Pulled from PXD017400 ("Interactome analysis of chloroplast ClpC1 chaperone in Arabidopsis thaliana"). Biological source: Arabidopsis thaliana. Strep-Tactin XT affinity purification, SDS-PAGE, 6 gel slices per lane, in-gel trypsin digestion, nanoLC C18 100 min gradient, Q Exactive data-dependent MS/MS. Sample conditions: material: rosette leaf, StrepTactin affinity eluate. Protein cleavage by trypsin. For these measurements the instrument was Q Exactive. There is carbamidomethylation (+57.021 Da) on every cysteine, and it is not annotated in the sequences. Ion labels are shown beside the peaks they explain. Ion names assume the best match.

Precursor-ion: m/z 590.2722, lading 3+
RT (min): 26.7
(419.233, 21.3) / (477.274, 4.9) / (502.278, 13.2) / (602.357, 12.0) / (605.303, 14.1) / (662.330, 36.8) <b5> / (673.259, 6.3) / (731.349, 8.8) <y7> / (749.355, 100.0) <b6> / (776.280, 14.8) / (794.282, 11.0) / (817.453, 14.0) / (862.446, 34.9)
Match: RDFSRSDSSVSEDGPK - tentative
Precursor neutral mass: 1767.795 Da